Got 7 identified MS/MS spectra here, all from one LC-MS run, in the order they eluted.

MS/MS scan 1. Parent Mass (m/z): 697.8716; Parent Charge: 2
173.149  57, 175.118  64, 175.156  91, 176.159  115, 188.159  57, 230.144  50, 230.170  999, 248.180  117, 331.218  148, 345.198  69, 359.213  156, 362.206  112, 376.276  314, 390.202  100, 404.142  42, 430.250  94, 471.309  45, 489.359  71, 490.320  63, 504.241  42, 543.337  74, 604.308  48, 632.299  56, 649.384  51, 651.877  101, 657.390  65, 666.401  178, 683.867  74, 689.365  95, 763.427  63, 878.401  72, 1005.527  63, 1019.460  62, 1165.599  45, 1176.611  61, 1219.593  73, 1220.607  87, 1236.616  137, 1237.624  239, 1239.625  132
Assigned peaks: 376.276 -> y1+ +K(+229.16) | 489.359 -> y2+ +L | 649.384 -> y3+ +C(+57.02) | 763.427 -> y4+ +N | 1005.527 -> y6+ +NQ | 390.202 -> b1+ +(+229.16)-C(+57.02) | 504.241 -> b2+ +N | 632.299 -> b3+ +Q | 1019.460 -> b6+ +NC(+57.02)L | 362.206 -> a1+ | 604.308 -> a3+ | 689.365 -> prec-NH3++ | 230.170 -> tag ion
Leading candidate: (+229.16)-C(+57.02)NQNC(+57.02)LK(+229.16)
Est. probability: 0.90
Close rivals: -
Precursor error: +5.3 ppm | Intensity explained: 45% | Order not fixed by the main ion series: none

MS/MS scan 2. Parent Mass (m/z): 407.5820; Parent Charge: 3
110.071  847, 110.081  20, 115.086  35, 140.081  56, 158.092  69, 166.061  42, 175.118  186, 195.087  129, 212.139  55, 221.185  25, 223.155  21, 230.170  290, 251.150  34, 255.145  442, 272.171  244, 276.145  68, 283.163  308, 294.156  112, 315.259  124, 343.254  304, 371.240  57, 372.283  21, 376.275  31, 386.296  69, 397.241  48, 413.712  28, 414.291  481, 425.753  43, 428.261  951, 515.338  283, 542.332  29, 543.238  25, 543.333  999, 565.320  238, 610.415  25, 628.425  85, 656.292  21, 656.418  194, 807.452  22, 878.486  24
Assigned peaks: 175.118 -> y1+ +R | 272.171 -> y2+ +P | 371.240 -> y3+ +V | 428.261 -> y4+ +G | 565.320 -> y5+ +H | 283.163 -> y5++ | 807.452 -> y7+ +EI | 878.486 -> y8+ +A | 343.254 -> b1+ +(+229.16)-L | 414.291 -> b2+ +A | 543.333 -> b3+ +E | 656.418 -> b4+ +I | 397.241 -> b5++ +H | 425.753 -> b6++ +G | 158.092 -> y1-NH3+ | 255.145 -> y2-NH3+ | 315.259 -> a1+ | 386.296 -> a2+ | 515.338 -> a3+ | 628.425 -> a4+ | 195.087 -> internal HG | 223.155 -> internal IH-CO | 251.150 -> internal IH | 294.156 -> internal HGV | 110.071 -> imm H | 230.170 -> tag ion
Leading candidate: (+229.16)-LAEIHGVPR
Est. probability: 0.99
Close rivals: -
Precursor error: +0.1 ppm | Intensity explained: 93% | Order not fixed by the main ion series: none

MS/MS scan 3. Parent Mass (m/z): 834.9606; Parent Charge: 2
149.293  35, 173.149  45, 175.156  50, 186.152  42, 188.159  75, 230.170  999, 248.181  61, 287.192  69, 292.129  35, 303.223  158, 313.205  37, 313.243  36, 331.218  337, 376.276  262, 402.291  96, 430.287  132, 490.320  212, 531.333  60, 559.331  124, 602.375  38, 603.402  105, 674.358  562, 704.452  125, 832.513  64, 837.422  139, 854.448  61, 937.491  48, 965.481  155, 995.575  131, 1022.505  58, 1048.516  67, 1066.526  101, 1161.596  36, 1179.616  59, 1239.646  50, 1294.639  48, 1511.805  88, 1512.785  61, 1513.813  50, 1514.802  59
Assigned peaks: 376.276 -> y1+ +K(+229.16) | 490.320 -> y2+ +N | 603.402 -> y3+ +L | 704.452 -> y4+ +T | 832.513 -> y5+ +Q | 995.575 -> y6+ +Y | 1239.646 -> y8+ +ED | 331.218 -> b1+ +(+229.16)-T | 430.287 -> b2+ +V | 559.331 -> b3+ +E | 674.358 -> b4+ +D | 837.422 -> b5+ +Y | 965.481 -> b6+ +Q | 1066.526 -> b7+ +T | 1179.616 -> b8+ +L | 1048.516 -> b7-H2O+ | 1161.596 -> b8-H2O+ | 303.223 -> a1+ | 402.291 -> a2+ | 531.333 -> a3+ | 937.491 -> a6+ | 292.129 -> internal YQ | 230.170 -> tag ion
Leading candidate: (+229.16)-TVEDYQTLNK(+229.16)
Est. probability: 0.99
Close rivals: -
Precursor error: -4.2 ppm | Intensity explained: 82% | Order not fixed by the main ion series: none

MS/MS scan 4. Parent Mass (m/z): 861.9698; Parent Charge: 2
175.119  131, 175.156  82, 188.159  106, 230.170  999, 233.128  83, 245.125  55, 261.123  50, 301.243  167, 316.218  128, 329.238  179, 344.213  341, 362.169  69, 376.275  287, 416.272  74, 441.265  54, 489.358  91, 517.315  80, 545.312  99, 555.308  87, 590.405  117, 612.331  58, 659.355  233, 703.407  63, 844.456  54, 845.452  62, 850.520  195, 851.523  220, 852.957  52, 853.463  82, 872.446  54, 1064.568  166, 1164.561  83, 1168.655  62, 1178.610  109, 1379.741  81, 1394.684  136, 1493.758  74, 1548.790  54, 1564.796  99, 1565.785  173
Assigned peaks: 175.119 -> y1+ +R | 703.407 -> y7+ | 1064.568 -> y10+ +PYT | 1178.610 -> y11+ +N | 1394.684 -> y13+ +SE | 329.238 -> b1+ +(+229.16)-V | 416.272 -> b2+ +S | 545.312 -> b3+ +E | 659.355 -> b4+ +N | 1164.561 -> b9+ | 1548.790 -> b13+ | 245.125 -> y2-NH3+ | 301.243 -> a1+ | 517.315 -> a3+ | 852.957 -> prec-H2O++ | 362.169 -> internal PYT | 230.170 -> tag ion | 853.463 -> prec-H2O++ M+1
Leading candidate: (+229.16)-VSENPYTSGIIASR
Est. probability: 0.90
Close rivals: -
Precursor error: +5.8 ppm | Intensity explained: 52% | Order not fixed by the main ion series: P5-T7, S8-G9, I10-S13
Probably co-isolated: (+229.16)-NPNGPYPYTLK(+229.16) [z=2] - 376.275 -> y1+ | 441.265 -> b2+ | 489.358 -> y2+ | 555.308 -> b3+ | 590.405 -> y3+ | 612.331 -> b4+ | 850.520 -> y5+ | 872.446 -> b6+

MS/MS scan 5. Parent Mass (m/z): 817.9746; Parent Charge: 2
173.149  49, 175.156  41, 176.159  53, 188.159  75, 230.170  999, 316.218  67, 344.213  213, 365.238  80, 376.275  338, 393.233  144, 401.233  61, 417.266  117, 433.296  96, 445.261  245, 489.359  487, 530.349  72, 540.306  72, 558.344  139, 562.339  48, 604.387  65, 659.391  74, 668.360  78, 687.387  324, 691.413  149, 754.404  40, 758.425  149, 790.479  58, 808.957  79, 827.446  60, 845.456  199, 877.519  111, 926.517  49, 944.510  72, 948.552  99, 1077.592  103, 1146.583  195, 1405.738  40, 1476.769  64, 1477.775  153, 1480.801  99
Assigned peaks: 376.275 -> y1+ +K(+229.16) | 489.359 -> y2+ +L | 604.387 -> y3+ +D | 691.413 -> y4+ +S | 790.479 -> y5+ +V | 877.519 -> y6+ +S | 948.552 -> y7+ +A | 1077.592 -> y8+ +E | 344.213 -> b1+ +(+229.16)-N | 445.261 -> b2+ +T | 558.344 -> b3+ +L | 687.387 -> b4+ +E | 758.425 -> b5+ +A | 845.456 -> b6+ +S | 1146.583 -> b9+ +VSD | 827.446 -> b6-H2O+ | 926.517 -> b7-H2O+ | 316.218 -> a1+ | 417.266 -> a2+ | 530.349 -> a3+ | 659.391 -> a4+ | 230.170 -> tag ion
Leading candidate: (+229.16)-NTLEASVSDLK(+229.16)
Est. probability: 0.99
Close rivals: -
Precursor error: +3.3 ppm | Intensity explained: 76% | Order not fixed by the main ion series: none

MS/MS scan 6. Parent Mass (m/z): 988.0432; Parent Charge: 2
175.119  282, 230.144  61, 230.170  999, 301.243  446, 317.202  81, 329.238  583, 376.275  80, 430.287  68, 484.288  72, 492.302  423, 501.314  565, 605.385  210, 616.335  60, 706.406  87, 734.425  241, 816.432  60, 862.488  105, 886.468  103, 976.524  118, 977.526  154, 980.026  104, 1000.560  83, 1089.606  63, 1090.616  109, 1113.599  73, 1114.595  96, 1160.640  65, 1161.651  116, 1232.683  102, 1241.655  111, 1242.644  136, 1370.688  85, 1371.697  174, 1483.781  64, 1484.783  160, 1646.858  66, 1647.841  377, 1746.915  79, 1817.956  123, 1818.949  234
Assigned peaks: 175.119 -> y1+ +R | 501.314 -> y4+ +NVL | 616.335 -> y5+ +D | 886.468 -> y8+ +AAQ | 1113.599 -> y10+ +NL | 1241.655 -> y11+ +Q | 1370.688 -> y12+ +E | 1483.781 -> y13+ +L | 1646.858 -> y14+ +Y | 329.238 -> b1+ +(+229.16)-V | 492.302 -> b2+ +Y | 605.385 -> b3+ +L | 734.425 -> b4+ +E | 862.488 -> b5+ +Q | 976.524 -> b6+ +N | 1089.606 -> b7+ +L | 1160.640 -> b8+ +A | 484.288 -> y4-NH3+ | 301.243 -> a1+ | 230.170 -> tag ion | 1114.595 -> y10+ M+1
Leading candidate: (+229.16)-VYLEQNLAAQDNVLR
Est. probability: 0.99
Close rivals: -
Precursor error: -1.0 ppm | Intensity explained: 67% | Order not fixed by the main ion series: A9-Q10, N12-L14

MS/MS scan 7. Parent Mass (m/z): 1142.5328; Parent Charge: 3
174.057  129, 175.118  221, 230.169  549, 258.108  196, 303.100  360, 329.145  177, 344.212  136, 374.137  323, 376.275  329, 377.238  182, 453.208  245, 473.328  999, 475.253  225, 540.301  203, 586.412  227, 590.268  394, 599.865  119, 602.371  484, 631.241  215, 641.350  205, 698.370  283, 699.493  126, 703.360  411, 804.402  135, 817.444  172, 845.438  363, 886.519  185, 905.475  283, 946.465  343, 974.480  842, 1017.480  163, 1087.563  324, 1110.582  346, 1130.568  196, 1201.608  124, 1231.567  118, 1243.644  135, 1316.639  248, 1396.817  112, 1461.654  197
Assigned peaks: 175.118 -> y1+ +R | 453.208 -> y3+ +YD | 590.268 -> y4+ +H | 804.402 -> y6+ +TI | 377.238 -> b1+ +(+229.16)-F | 540.301 -> b2+ +Y | 641.350 -> b3+ +T | 698.370 -> b4+ +G | 845.438 -> b5+ +F | 974.480 -> b6+ +E | 1087.563 -> b7+ +I | 1201.608 -> b8+ +N | 1316.639 -> b9+ +D | 1231.567 -> y10-CH4SO+ | 1461.654 -> y12-CH4SO+ | 817.444 -> a5+ | 230.169 -> tag ion
Leading candidate: (+229.16)-FYTGFEINDQTGNALTENEM(+15.99)TTIHYDR
Est. probability: 0.99
Close rivals: -
Precursor error: +1.3 ppm | Intensity explained: 44% | Order not fixed by the main ion series: Q10-T21, T22-I23, Y25-D26

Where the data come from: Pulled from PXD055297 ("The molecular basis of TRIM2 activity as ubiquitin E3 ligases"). Species listed for the study: Homo sapiens and Mus musculus. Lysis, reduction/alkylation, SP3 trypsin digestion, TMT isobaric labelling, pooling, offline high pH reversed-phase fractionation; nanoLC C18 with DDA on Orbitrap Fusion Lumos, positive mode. The sample: method: TMT isobaric labelling, high pH reversed-phase fractionation, nanoLC-MS/MS DDA; fraction: fraction 11. Proteins were proteolysed with trypsin. The peptide ions were fragmented by HCD.